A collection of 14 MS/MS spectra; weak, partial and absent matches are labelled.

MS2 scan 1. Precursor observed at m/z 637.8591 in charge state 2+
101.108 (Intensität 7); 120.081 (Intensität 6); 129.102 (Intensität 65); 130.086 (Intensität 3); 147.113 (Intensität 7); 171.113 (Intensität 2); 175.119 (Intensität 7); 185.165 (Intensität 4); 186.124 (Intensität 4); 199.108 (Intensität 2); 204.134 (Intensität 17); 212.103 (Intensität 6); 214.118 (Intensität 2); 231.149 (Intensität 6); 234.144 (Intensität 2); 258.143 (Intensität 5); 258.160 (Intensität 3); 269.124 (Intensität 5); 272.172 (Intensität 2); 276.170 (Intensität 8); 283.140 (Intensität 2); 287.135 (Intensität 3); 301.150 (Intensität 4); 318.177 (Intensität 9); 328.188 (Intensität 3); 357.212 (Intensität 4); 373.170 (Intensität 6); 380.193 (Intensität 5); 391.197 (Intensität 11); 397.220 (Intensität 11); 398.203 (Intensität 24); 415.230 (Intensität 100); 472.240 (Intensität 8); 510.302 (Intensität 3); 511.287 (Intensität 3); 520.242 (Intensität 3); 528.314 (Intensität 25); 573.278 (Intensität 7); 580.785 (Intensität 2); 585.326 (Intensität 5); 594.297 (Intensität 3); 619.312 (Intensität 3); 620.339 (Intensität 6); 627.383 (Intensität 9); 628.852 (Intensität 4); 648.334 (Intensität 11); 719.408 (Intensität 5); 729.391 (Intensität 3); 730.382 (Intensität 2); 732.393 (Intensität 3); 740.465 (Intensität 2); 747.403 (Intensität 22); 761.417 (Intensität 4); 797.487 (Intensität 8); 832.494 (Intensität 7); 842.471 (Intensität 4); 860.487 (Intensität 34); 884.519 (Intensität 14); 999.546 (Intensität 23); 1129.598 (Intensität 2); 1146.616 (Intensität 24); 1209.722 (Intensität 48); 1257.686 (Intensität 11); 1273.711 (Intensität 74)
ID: KFDSGLVLPNGK (almost certain, 99%)
Monoisotopic mass: 1273.7030 Da
Matched intensity: 71%
Bonds covered: 11 of 11
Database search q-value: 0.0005
From protein: Cupredoxin (NCAV_1650, A0A2K5AT37)
Protein positions: 108-119
Marked peaks: y4 = 415.230 | y1-H2O = 129.102 | b8 = 860.487 | y5 = 528.314 | y11 = 1146.616 | y4-NH3 = 398.203 | y10 = 999.546 | b7 = 747.403 | y2 = 204.134 | y9 = 884.519 | b6 = 648.334 | b3 = 391.197 | y4-H2O = 397.220 | y3 = 318.177 | y6 = 627.383 | y8 = 797.487 | b2 = 276.170 | a1 = 101.108 | a8 = 832.494 | y1 = 147.113 | internal-PN = 212.103 | immonium F = 120.081 | a6 = 620.339 | internal-DSGL = 373.170 | a7 = 719.408 | internal-SGL = 258.143 | internal-PNG = 269.124 | y3-NH3 = 301.150 | b8-H2O = 842.471 | precursor-H2O++ = 628.852 | internal-SGLV = 357.212 | y2-H2O = 186.124 | y1-NH3 = 130.086 | b2-H2O = 258.160 | y5-NH3 = 511.287 | b7-H2O = 729.391 | y11-NH3 = 1129.598 | y7 = 740.465 | internal-GL = 171.113 | b7-NH3 = 730.382

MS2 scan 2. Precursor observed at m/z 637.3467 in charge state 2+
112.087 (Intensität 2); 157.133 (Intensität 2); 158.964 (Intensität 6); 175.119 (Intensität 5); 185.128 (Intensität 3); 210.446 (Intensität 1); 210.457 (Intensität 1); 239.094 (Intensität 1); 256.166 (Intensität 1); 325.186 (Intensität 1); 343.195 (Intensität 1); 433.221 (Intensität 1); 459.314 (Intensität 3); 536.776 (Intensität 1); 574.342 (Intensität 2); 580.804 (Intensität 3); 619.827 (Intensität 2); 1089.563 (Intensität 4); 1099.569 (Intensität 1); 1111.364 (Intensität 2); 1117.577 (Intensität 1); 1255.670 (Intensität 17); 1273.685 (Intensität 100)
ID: LAASIEDDKRR (almost certain, 99%)
Monoisotopic mass: 1272.6786 Da
Matched intensity: 80%
Bonds covered: 7 of 10
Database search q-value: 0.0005
From protein: Uncharacterized protein (NCAV_0134, A0A2K5ANW8)
Protein positions: 32-42
Marked peaks: precursor = 1273.685 | y1 = 175.119 | y9 = 1089.563 | b2 = 185.128 | y3 = 459.314 | y10++ = 580.804 | y4 = 574.342 | a2 = 157.133 | immonium R-NH3 = 112.087 | b4-H2O = 325.186 | b4 = 343.195 | b10 = 1099.569 | y9-NH3++ = 536.776 | b3 = 256.166

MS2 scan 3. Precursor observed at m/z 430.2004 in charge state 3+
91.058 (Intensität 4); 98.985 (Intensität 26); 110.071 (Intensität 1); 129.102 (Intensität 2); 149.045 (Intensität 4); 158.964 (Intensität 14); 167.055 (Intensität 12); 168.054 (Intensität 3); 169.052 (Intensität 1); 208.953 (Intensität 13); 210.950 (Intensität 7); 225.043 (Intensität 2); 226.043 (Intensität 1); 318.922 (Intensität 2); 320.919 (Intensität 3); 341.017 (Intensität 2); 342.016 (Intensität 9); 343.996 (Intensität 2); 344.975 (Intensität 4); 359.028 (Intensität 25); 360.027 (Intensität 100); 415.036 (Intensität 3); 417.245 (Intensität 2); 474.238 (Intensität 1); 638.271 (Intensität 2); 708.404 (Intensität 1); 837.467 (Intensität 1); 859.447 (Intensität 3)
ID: C[+57.0215]KHPDLPM[+15.9949]M[+15.9949]K (about even, 60%)
Marked peaks: y1-H2O = 129.102 | b5 = 638.271 | y4-CH4SO = 474.238 | immonium H = 110.071

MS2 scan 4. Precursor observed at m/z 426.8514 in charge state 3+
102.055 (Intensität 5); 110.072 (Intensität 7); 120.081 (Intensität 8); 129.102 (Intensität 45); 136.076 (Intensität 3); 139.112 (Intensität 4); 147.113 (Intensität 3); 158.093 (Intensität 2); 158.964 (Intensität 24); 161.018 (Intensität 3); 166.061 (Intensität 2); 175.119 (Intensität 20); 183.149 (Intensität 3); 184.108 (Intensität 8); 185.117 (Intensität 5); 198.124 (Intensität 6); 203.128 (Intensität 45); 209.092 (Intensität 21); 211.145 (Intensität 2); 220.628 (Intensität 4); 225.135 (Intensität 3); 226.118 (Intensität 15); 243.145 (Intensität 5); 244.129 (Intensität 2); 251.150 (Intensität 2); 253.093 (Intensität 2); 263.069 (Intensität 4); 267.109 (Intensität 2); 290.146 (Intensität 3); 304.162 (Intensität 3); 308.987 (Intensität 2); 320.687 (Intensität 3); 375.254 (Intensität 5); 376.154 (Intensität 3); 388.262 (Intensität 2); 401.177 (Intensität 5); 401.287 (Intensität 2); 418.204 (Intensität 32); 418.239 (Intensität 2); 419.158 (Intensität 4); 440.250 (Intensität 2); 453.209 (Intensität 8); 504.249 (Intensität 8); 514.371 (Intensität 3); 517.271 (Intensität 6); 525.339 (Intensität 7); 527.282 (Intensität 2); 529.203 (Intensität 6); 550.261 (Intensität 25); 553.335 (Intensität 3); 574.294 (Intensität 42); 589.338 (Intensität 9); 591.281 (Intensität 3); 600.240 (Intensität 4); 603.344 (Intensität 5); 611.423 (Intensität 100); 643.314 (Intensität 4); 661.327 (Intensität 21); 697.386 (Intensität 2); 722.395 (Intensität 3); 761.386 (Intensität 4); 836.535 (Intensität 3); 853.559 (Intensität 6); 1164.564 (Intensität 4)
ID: FEHDAEPYDR (highly likely, 90%)
Monoisotopic mass: 1277.5313 Da
Matched intensity: 15%
Bonds covered: 6 of 9
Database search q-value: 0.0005
From protein: Uncharacterized protein (NCAV_0073, A0A2K5ANR1)
Protein positions: 24-33
Marked peaks: y4 = 550.261 | y1 = 175.119 | immonium F = 120.081 | y3 = 453.209 | immonium H = 110.072 | b4 = 529.203 | immonium E = 102.055 | b5 = 600.240 | y2 = 290.146 | immonium Y = 136.076 | y1-NH3 = 158.093

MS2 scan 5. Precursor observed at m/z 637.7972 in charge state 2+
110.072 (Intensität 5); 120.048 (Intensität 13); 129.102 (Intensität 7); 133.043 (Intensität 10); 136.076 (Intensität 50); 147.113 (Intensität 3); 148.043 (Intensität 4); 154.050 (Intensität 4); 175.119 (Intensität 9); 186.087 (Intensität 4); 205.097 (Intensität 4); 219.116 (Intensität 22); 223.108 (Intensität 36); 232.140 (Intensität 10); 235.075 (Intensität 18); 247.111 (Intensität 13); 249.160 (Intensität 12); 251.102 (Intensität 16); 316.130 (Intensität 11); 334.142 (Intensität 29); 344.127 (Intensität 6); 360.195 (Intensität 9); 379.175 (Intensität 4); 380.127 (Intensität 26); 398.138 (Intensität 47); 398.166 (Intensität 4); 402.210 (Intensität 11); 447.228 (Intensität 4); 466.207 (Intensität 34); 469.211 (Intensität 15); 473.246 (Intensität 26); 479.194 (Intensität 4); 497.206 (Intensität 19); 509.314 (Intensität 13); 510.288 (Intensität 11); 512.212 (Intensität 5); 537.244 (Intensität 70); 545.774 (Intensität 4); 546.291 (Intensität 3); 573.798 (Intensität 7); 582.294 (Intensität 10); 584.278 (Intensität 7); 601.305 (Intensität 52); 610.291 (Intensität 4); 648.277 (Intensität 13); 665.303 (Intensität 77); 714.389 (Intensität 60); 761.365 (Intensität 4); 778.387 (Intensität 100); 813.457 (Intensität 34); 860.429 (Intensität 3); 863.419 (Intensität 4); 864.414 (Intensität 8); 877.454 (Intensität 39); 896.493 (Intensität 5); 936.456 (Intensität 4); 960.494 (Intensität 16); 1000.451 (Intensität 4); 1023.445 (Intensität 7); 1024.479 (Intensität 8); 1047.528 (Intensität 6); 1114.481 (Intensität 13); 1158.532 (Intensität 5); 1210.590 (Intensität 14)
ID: YSM[+15.9949]VLQASM[+15.9949]GR (almost certain, 99%)
Monoisotopic mass: 1273.5795 Da
Matched intensity: 81%
Bonds covered: 9 of 10
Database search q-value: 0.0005
From protein: Adenosylcobinamide-GDP ribazoletransferase (cobS, A0A2K5ANY7)
Protein positions: 150-160
Marked peaks: y7 = 778.387 | y6 = 665.303 | y5 = 537.244 | y7-CH4SO = 714.389 | y6-CH4SO = 601.305 | immonium Y = 136.076 | b3 = 398.138 | y8 = 877.454 | a2 = 223.108 | y8-CH4SO = 813.457 | y4 = 466.207 | b3-CH4SO = 334.142 | b3-H2O = 380.127 | y5-CH4SO = 473.246 | internal-M[+15.9949]V-CO = 219.116 | b4 = 497.206 | internal-SM[+15.9949] = 235.075 | y9-CH4SO = 960.494 | b2 = 251.102 | a4 = 469.211 | y6-NH3 = 648.277 | internal-M[+15.9949]V = 247.111 | y4-CH4SO = 402.210 | a5 = 582.294 | y2 = 232.140 | y1 = 175.119 | internal-M[+15.9949]VL = 360.195 | y10-CH4SO = 1047.528 | y3 = 379.175 | y7-NH3 = 761.365 | b5 = 610.291 | internal-SM[+15.9949]VL = 447.228 | b4-H2O = 479.194 | b5-CH4SO = 546.291 | y8-NH3 = 860.429

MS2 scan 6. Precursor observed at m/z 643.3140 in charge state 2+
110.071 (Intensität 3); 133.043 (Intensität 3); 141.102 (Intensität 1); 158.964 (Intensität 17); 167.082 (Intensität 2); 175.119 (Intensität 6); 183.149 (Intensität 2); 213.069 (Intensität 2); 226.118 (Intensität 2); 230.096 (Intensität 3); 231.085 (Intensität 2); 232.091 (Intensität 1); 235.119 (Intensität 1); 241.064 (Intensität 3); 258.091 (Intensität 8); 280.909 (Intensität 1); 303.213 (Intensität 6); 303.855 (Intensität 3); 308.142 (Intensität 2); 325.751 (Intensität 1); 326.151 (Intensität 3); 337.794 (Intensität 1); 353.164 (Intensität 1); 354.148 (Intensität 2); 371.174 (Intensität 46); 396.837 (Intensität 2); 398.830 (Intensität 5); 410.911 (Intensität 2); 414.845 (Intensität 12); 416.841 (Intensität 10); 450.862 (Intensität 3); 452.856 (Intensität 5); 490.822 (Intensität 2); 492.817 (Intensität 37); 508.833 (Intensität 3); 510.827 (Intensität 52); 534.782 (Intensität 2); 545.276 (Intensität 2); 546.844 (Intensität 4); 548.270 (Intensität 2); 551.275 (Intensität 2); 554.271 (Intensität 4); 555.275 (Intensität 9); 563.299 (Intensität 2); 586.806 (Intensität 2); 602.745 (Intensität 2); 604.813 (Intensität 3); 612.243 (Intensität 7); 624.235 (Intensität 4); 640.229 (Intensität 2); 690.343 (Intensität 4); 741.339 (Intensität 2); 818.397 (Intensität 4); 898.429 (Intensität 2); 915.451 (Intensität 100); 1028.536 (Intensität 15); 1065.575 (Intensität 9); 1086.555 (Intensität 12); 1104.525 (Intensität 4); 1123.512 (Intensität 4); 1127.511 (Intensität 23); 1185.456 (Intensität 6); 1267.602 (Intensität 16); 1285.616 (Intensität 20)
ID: C[+57.0215]PLPQEEEKR (almost certain, 99%)
Monoisotopic mass: 1284.6132 Da
Matched intensity: 43%
Bonds covered: 7 of 9
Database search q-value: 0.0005
From protein: Uncharacterized protein (NCAV_1031, A0A2K5ARD4)
Protein positions: 68-77
Marked peaks: y7 = 915.451 | b3 = 371.174 | precursor = 1285.616 | y8 = 1028.536 | b2 = 258.091 | y2 = 303.213 | y1 = 175.119 | y5 = 690.343 | y6 = 818.397 | a1 = 133.043 | a2 = 230.096 | y9++ = 563.299 | y7-NH3 = 898.429 | internal-PQEEEK = 741.339 | b3-H2O = 353.164

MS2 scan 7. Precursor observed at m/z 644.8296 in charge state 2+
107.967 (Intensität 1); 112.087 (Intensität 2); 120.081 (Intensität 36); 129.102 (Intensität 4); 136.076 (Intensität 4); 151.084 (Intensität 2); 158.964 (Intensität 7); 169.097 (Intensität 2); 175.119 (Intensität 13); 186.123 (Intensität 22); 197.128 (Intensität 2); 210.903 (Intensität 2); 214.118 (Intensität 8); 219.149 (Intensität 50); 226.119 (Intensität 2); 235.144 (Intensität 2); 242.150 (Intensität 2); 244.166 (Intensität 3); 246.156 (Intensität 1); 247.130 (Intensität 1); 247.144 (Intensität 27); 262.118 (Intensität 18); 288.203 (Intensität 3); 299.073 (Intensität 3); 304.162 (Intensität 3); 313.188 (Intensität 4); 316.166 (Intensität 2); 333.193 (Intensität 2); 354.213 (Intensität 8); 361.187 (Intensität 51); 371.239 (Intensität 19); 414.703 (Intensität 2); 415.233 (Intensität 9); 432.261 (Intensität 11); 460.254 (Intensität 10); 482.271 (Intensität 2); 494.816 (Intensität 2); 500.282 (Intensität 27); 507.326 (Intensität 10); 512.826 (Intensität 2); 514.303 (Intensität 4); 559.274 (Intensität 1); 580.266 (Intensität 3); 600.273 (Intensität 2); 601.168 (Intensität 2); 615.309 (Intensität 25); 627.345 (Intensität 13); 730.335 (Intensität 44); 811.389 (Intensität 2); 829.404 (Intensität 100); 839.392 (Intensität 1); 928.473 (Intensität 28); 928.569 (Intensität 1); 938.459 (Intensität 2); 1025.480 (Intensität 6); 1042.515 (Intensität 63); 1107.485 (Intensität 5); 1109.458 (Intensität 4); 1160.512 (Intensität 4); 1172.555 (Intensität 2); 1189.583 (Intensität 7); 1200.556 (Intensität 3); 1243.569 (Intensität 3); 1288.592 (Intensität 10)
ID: VFNVVDDEPVR (almost certain, 99%)
Monoisotopic mass: 1287.6459 Da
Matched intensity: 82%
Bonds covered: 9 of 10
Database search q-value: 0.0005
From protein: Putative UDP-glucose 4-epimerase (NCAV_1209, A0A2K5ARV2)
Protein positions: 218-228
Marked peaks: y7 = 829.404 | y9 = 1042.515 | b3 = 361.187 | a2 = 219.149 | y6 = 730.335 | immonium F = 120.081 | y8 = 928.473 | b2 = 247.144 | y4 = 500.282 | y5 = 615.309 | internal-NV-CO = 186.123 | y3 = 371.239 | internal-FN = 262.118 | y1 = 175.119 | a4 = 432.261 | b4 = 460.254 | internal-NV = 214.118 | y3-NH3 = 354.213 | y10 = 1189.583 | y9-NH3 = 1025.480 | internal-NVV = 313.188 | y4-H2O = 482.271 | y10-NH3 = 1172.555 | y7-H2O = 811.389 | internal-PV = 197.128 | a3 = 333.193 | immonium R-NH3 = 112.087

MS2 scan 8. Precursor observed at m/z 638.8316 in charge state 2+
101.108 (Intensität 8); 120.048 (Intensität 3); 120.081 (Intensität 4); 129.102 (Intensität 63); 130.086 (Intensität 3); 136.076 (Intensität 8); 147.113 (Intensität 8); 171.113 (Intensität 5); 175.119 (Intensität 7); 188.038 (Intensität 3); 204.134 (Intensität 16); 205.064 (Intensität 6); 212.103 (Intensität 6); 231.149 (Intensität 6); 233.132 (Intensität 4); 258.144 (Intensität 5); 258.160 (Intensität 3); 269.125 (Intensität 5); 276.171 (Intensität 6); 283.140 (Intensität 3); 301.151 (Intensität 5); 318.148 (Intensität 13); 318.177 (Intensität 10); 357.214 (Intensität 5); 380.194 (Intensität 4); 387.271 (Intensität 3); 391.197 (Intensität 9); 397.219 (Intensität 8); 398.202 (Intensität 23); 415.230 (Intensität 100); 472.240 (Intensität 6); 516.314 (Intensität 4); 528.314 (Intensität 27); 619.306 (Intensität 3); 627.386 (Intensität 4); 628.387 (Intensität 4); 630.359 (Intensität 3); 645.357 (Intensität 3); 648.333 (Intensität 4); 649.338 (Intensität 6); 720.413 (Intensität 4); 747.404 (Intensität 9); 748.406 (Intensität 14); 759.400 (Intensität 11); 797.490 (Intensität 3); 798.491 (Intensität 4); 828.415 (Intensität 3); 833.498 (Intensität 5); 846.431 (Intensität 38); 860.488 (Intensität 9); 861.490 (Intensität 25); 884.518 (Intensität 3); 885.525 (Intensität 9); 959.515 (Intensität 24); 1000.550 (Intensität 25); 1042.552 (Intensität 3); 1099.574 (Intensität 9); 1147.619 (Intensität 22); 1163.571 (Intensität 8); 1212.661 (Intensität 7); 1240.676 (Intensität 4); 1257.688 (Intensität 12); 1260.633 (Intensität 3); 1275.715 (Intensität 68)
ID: IGM[+15.9949]LSNEEIVR (almost certain, 99%)
Monoisotopic mass: 1275.6493 Da
Matched intensity: 18%
Bonds covered: 9 of 10
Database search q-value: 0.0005
From protein: Type 2 DNA topoisomerase 6 subunit B (top6B, A0A2K5ARN6)
Protein positions: 385-395
Marked peaks: y7 = 846.431 | y8 = 959.515 | b3 = 318.148 | y6 = 759.400 | y10-CH4SO = 1099.574 | y10 = 1163.571 | y1 = 175.119 | b2 = 171.113 | y4 = 516.314 | y9-CH4SO = 1042.552 | y5 = 645.357 | y7-H2O = 828.415 | y3 = 387.271

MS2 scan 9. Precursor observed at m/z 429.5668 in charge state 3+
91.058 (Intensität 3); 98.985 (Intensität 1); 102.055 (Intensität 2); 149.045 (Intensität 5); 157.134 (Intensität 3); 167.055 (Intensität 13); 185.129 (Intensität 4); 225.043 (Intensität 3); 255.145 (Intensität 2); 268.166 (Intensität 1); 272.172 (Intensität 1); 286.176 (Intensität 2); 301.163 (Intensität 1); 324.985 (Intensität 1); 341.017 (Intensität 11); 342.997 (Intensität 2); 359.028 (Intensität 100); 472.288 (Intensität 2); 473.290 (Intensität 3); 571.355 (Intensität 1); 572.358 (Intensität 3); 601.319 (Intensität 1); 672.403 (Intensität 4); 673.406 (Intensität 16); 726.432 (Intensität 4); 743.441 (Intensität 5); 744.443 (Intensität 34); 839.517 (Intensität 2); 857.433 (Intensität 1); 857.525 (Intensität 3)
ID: KSIDIEPLEDK (about even, 60%)
Marked peaks: immonium E = 102.055 | y5 = 601.319 | y5++ = 301.163

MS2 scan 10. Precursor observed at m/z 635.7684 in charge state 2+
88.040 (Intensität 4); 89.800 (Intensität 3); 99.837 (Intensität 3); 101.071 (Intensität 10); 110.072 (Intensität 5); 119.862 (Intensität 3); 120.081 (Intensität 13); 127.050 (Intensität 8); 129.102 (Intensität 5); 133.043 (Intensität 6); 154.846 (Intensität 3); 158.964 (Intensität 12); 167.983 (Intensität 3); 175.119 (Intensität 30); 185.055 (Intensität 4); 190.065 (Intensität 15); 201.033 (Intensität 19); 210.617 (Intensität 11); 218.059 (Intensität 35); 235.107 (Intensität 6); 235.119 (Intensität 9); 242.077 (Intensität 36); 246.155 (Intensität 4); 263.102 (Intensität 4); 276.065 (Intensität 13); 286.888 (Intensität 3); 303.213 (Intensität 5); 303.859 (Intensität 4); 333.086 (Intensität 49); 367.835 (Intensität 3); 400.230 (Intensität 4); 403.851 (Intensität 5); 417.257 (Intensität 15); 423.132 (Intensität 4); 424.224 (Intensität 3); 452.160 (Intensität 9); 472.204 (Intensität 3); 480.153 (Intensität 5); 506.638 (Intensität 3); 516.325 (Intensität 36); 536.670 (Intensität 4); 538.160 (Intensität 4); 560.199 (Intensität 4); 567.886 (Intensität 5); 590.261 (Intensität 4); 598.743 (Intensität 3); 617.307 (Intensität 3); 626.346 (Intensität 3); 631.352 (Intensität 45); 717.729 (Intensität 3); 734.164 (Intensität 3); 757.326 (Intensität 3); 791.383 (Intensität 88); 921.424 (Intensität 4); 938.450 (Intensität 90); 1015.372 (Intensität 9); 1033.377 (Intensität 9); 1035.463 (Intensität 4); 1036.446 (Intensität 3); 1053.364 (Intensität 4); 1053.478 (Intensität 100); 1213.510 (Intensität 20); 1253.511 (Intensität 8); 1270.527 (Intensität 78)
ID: GC[+57.0215]DFC[+57.0215]DVNKR (almost certain, 99%)
Monoisotopic mass: 1269.5230 Da
Matched intensity: 76%
Bonds covered: 9 of 9
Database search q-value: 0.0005
From protein: Fe-S oxidoreductase (NCAV_1498, A0A2K5ASS7)
Protein positions: 226-235
Marked peaks: y8 = 1053.478 | y7 = 938.450 | y6 = 791.383 | precursor = 1270.527 | b3 = 333.086 | y5 = 631.352 | y4 = 516.325 | b2 = 218.059 | y1 = 175.119 | y9 = 1213.510 | a2 = 190.065 | y3 = 417.257 | internal-C[+57.0215]D = 276.065 | immonium F = 120.081 | a4 = 452.160 | immonium C(cam) = 133.043 | internal-DF-CO = 235.107 | b4 = 480.153 | y2 = 303.213 | internal-C[+57.0215]DF = 423.132 | internal-DF = 263.102 | y3-NH3 = 400.230 | y7-NH3 = 921.424 | internal-DFC[+57.0215]D = 538.160 | immonium D = 88.040 | y8-H2O = 1035.463 | y8-NH3 = 1036.446 | y9-NH3++ = 598.743

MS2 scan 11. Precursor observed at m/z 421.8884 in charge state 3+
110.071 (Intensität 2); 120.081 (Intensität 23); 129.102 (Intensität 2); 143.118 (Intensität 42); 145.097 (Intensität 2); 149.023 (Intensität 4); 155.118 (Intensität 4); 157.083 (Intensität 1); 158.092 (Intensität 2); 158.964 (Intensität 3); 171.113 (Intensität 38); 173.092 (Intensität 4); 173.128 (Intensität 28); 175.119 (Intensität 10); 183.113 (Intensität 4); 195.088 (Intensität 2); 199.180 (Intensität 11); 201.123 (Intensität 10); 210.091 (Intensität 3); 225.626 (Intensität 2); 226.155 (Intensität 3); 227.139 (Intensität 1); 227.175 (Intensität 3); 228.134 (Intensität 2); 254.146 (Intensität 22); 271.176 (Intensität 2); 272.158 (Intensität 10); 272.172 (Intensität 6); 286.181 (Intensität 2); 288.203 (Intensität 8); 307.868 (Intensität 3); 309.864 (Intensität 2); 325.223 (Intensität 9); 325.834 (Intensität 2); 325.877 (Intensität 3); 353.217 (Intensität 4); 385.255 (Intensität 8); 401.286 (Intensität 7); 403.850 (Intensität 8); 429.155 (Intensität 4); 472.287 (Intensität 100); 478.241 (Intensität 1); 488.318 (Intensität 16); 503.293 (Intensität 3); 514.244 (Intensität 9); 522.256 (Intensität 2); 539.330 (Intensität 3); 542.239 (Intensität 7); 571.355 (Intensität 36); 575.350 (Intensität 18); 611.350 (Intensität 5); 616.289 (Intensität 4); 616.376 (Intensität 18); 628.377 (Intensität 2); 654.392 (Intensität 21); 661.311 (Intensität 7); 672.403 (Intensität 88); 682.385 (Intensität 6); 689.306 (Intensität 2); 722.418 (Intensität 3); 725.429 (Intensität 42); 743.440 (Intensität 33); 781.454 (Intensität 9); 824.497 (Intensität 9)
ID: SM[+15.9949]HGLFSSILR (highly likely, 90%)
Monoisotopic mass: 1262.6441 Da
Matched intensity: 16%
Bonds covered: 7 of 10
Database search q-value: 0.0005
From protein: Uncharacterized protein (NCAV_0372, A0A2K5APK0)
Protein positions: 105-115
Marked peaks: immonium F = 120.081 | y5 = 575.350 | y4 = 488.318 | y1 = 175.119 | a5 = 514.244 | y2 = 288.203 | b5 = 542.239 | a6 = 661.311 | y3 = 401.286 | b4 = 429.155 | y6 = 722.418 | y2-NH3 = 271.176 | b6 = 689.306 | y1-NH3 = 158.092 | immonium H = 110.071 | b5-CH4SO = 478.241

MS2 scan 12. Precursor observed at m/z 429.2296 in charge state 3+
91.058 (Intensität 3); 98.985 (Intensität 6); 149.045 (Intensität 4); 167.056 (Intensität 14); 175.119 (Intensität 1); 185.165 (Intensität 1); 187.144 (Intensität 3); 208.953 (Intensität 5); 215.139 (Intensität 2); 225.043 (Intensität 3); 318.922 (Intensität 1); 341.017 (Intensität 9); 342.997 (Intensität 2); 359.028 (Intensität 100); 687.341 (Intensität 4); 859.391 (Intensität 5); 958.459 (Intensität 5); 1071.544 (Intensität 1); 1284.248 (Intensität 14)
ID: LTIVGDGPDKDR (highly likely, 90%)
Monoisotopic mass: 1284.6674 Da
Matched intensity: 11%
Bonds covered: 5 of 11
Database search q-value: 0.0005
From protein: Glycosyl transferase, group 1 (NCAV_0577, A0A2K5AQ53)
Protein positions: 229-240
Marked peaks: y8 = 859.391 | y9 = 958.459 | y6 = 687.341 | a2 = 187.144 | b2 = 215.139 | y1 = 175.119 | y10 = 1071.544

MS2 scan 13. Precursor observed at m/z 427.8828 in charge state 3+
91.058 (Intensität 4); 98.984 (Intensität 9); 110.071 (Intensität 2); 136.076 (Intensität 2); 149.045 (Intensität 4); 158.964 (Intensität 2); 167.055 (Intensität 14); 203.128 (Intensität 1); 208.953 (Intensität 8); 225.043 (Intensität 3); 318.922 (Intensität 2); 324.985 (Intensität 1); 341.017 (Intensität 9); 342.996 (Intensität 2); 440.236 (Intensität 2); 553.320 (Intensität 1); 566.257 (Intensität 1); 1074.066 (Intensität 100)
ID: HVEEAYIHQR (highly likely, 90%)
Monoisotopic mass: 1280.6262 Da
Matched intensity: 5%
Bonds covered: 3 of 9
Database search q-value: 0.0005
From protein: Cell division cycle protein 48 homolog AF_1297 (NCAV_1715, A0A2K5ATA1)
Protein positions: 687-696
Marked peaks: y3 = 440.236 | immonium H = 110.071 | immonium Y = 136.076 | b5 = 566.257 | y4 = 553.320

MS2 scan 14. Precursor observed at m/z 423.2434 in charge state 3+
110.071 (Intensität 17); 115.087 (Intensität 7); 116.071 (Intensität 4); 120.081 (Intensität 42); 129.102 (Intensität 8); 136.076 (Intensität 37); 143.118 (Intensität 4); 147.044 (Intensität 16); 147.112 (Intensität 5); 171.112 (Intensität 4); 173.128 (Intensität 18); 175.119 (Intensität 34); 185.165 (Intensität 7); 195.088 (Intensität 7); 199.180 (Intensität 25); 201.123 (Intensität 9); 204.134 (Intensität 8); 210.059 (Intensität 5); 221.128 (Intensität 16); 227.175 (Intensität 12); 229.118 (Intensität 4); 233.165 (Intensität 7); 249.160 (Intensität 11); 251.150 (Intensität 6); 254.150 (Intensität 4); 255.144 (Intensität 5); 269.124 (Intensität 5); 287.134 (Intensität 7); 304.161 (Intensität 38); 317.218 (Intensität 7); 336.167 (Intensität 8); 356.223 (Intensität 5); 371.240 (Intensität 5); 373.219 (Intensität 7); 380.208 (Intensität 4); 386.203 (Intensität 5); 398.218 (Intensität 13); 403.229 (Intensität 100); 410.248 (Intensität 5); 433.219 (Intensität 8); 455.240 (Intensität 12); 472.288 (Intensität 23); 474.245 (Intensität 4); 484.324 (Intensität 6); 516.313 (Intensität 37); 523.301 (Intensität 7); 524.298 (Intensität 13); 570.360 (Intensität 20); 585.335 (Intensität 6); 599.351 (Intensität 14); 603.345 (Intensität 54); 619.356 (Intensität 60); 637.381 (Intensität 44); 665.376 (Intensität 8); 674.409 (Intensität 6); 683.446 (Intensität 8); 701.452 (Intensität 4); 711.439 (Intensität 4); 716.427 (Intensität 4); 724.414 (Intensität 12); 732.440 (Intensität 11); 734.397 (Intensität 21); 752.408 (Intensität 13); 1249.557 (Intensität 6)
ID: FLHGPLSLVER (almost certain, 99%)
Monoisotopic mass: 1266.7085 Da
Matched intensity: 56%
Bonds covered: 8 of 10
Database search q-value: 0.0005
From protein: UDP-glucuronosyltransferase (NCAV_1269, A0A2K5AS08)
Protein positions: 134-144
Marked peaks: y3 = 403.229 | y5 = 603.345 | a6 = 637.381 | immonium F = 120.081 | y2 = 304.161 | y4 = 516.313 | y1 = 175.119 | b7-H2O = 734.397 | internal-LS-CO = 173.128 | immonium H = 110.071 | b7 = 752.408 | b3 = 398.218 | b4 = 455.240 | a7 = 724.414 | internal-LS = 201.123 | b6 = 665.376 | internal-HG = 195.088 | a2 = 233.165 | y2-NH3 = 287.134 | y5-H2O = 585.335 | internal-LH = 251.150 | y3-NH3 = 386.203 | internal-VE = 229.118 | y6 = 716.427 | b3-H2O = 380.208

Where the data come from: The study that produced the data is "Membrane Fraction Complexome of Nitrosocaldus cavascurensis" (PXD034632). The biological material was derived from Candidatus Nitrosocaldus cavascurensis. Experimental condition: material: cell membrane fraction; medium: freshwater medium with 1 mM ammonium chloride and 1 mM pyruvate; setting: bioreactor batch culture at 68 °C, pH 7.0; extract: n-dodecyl-beta-D-maltoside solubilized membrane proteins, blue-native PAGE gel bands. The protease here was trypsin. For these measurements the instrument was Q Exactive HF. Where isotope peaks gave a fragment's charge, it was converted to its singly charged m/z.